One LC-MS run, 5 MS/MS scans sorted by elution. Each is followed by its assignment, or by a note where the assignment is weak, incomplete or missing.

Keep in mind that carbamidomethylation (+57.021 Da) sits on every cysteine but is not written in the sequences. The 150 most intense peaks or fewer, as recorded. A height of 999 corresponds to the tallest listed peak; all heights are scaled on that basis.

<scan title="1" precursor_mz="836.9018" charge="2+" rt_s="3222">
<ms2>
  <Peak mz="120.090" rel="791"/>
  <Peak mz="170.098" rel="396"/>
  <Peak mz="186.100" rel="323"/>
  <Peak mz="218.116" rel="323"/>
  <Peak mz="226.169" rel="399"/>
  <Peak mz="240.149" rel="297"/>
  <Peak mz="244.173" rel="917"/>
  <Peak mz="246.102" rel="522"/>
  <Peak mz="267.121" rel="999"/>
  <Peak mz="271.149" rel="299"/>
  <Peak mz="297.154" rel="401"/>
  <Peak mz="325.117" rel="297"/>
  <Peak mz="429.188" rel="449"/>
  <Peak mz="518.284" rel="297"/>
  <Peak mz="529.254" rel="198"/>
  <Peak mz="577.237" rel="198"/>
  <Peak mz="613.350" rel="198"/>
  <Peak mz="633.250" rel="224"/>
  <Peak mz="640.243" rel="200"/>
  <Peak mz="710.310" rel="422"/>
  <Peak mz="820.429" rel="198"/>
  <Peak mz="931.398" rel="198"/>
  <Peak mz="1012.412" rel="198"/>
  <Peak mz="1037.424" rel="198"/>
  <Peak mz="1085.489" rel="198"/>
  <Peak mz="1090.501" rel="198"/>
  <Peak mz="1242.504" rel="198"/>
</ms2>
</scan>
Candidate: unidentified

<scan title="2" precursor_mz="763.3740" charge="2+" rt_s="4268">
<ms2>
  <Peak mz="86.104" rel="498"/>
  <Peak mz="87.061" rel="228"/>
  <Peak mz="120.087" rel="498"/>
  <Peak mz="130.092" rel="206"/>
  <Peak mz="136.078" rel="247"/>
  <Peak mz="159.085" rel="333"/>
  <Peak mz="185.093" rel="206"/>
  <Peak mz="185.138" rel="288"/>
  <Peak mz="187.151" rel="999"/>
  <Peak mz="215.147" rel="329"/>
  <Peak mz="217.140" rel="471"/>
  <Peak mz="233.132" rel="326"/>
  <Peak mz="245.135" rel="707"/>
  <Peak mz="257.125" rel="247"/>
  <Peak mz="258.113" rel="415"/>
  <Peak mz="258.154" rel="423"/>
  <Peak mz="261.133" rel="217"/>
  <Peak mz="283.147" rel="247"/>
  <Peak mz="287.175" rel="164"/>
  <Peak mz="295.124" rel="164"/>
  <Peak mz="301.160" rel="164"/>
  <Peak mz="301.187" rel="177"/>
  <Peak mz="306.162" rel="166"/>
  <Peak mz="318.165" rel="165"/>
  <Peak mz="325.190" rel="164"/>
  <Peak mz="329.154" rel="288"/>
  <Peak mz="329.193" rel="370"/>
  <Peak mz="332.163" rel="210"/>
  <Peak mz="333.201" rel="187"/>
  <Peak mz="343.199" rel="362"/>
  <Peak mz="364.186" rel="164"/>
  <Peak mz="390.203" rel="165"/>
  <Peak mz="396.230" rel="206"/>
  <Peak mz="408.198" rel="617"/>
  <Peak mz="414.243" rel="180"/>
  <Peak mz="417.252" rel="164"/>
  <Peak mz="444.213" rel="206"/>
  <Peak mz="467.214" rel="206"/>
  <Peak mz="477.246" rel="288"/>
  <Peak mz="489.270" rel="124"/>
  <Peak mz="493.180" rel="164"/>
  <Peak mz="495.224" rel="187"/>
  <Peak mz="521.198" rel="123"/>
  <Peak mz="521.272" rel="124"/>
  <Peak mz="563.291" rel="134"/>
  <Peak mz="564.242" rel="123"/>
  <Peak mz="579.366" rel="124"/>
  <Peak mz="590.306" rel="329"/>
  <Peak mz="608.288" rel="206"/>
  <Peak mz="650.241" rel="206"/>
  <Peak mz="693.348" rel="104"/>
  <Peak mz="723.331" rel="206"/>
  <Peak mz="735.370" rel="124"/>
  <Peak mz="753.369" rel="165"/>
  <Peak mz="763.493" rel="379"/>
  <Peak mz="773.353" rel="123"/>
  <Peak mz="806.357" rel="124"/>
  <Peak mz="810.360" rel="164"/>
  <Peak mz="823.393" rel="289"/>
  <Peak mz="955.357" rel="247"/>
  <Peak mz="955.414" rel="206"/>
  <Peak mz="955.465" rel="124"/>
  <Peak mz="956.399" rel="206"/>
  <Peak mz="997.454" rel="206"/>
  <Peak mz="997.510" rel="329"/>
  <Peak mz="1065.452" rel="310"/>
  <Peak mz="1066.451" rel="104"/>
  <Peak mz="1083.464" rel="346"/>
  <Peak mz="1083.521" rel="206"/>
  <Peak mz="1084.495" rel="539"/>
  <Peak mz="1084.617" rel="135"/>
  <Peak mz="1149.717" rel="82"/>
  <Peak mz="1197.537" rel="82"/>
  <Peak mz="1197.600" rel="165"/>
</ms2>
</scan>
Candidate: EQANQEVHSPMKK [moderate, 65%]
Peak annotations: {"258.113": "b2", "301.160": "a3", "329.154": "b3", "364.186": "y6++", "590.306": "y10-H2O++", "955.465": "y8", "1083.521": "y9", "1197.600": "y10"}

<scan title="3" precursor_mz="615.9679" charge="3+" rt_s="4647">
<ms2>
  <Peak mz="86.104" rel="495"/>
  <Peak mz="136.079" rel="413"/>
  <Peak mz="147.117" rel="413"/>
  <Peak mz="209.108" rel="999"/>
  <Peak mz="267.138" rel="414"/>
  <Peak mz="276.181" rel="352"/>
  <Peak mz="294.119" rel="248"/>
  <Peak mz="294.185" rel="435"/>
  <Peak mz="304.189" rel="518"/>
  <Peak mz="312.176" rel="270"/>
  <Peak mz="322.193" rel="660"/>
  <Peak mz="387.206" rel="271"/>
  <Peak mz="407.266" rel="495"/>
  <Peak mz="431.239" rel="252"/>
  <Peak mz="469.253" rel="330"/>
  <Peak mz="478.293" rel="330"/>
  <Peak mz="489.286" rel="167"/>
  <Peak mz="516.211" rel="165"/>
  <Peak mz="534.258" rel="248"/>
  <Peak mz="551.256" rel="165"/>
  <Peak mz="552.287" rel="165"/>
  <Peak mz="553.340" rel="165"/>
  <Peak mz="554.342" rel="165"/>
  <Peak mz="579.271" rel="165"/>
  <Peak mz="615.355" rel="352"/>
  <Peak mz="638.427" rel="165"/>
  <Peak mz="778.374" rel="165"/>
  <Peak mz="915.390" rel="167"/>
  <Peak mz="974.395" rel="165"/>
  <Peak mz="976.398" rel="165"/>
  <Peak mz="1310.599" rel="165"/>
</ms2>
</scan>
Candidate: none found

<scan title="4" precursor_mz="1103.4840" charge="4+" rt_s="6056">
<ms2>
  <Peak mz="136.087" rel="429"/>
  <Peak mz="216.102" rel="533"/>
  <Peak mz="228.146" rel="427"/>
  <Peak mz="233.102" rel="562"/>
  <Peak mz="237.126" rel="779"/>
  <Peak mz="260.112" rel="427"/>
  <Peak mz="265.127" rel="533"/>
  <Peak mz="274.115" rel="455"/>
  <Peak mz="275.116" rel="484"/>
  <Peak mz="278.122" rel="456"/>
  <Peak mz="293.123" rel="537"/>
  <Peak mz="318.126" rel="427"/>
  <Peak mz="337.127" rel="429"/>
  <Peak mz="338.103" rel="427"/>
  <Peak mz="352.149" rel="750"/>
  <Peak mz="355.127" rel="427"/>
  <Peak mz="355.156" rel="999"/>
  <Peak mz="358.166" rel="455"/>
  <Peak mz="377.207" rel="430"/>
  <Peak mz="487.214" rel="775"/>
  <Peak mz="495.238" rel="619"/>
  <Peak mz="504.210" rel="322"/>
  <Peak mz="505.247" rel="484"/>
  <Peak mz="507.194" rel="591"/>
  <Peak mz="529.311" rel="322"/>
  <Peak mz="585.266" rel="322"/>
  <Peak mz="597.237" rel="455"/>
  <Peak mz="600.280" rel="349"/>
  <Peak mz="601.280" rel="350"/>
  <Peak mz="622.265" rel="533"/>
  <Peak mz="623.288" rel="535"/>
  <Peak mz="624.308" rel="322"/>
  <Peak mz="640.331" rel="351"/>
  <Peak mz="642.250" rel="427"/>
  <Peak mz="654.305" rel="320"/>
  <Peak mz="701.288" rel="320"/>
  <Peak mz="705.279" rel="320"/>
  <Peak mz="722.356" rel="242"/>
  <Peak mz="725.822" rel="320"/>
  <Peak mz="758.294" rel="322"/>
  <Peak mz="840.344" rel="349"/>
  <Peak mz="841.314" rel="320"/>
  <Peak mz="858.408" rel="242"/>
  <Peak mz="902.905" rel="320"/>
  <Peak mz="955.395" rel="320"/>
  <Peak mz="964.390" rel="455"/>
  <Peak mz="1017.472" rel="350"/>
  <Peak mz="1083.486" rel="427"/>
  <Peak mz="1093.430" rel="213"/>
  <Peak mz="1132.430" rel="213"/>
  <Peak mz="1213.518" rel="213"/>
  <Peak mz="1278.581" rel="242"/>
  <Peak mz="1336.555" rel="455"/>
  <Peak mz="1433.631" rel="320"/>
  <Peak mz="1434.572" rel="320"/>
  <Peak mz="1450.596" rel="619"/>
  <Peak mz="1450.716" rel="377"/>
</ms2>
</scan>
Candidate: unidentified

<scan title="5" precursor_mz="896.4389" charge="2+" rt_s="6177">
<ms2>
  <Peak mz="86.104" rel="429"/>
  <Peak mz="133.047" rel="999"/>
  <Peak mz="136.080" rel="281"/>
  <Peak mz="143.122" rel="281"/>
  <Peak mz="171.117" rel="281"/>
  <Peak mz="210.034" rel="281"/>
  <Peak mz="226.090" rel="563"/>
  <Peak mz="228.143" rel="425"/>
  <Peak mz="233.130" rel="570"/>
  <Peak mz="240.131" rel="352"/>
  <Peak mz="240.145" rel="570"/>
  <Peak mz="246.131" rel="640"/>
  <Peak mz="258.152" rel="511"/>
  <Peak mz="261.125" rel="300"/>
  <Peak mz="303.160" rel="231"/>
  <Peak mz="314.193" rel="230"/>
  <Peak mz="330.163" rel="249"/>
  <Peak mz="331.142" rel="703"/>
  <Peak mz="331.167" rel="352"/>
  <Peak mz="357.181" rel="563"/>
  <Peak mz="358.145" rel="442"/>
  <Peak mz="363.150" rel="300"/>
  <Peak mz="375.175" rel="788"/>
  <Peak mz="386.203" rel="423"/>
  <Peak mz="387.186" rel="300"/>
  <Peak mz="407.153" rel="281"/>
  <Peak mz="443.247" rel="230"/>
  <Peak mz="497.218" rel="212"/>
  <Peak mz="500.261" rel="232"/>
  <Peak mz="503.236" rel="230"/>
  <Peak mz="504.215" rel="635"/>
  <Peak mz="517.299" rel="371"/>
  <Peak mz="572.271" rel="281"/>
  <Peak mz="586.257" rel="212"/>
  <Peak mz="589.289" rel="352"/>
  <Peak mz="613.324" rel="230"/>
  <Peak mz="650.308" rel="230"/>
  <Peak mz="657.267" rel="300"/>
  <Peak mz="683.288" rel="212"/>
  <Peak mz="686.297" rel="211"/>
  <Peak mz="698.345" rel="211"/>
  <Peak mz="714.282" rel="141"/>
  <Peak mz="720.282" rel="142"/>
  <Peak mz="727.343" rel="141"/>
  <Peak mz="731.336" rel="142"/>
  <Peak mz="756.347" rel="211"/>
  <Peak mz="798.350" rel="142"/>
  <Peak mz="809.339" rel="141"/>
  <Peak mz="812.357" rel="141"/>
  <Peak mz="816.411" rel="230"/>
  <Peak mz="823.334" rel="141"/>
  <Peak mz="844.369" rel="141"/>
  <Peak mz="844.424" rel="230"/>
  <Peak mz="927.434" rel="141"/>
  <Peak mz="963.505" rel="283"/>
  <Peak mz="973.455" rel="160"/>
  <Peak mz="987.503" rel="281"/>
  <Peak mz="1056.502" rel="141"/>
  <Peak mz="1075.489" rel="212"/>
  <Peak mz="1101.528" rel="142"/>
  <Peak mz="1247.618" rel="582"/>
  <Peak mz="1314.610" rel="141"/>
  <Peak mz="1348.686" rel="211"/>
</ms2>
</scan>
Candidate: no peptide assigned

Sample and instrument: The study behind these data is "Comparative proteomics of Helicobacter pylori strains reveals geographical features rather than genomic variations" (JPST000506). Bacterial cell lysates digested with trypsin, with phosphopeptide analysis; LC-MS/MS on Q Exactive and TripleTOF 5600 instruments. Proteins were cut into peptides with trypsin.